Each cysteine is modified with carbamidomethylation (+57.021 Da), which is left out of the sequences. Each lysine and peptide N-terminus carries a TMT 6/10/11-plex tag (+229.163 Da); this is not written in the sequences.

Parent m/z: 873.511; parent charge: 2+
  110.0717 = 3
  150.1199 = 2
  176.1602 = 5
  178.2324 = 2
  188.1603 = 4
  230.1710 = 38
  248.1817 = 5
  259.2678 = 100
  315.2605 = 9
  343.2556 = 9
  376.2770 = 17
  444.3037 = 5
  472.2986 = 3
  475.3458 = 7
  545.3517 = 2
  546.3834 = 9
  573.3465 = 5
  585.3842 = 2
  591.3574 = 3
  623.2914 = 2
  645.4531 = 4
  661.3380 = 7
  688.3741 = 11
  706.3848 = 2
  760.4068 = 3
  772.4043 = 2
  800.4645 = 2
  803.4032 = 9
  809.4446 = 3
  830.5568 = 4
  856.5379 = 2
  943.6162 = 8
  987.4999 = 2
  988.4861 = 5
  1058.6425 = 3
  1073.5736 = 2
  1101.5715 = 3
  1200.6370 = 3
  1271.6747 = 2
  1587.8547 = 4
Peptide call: ITEN[Deamidated]N[Deamidated]GQLVAVK
Probability: 99%
Not ruled out: none in contention
PTMs: deamidation on N4 and deamidation on N5
Bonds covered: 10 of 11
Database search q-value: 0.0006
Observed mass: 1745.007 Da
What each peak is: cleaved tag = 230.1710 | y1 = 376.2770 | b4 = 688.3741 | y3 = 546.3834 | a1 = 315.2605 | b1 = 343.2556 | b5 = 803.4032 | y7 = 943.6162 | y2 = 475.3458 | b7 = 988.4861 | b3 = 573.3465 | b2 = 444.3037 | y4 = 645.4531 | b8 = 1101.5715 | y8 = 1058.6425 | b9 = 1200.6370 | a8 = 1073.5736 | b10 = 1271.6747 | a3 = 545.3517

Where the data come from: This sample is of Bacillus subtilis PY79 origin. Recorded for this sample: strain: PY79; material: mature spores; extract: high pH reversed-phase peptide fraction; fraction: 3. The digest was prepared with trypsin. Note that the instrument was Orbitrap Fusion.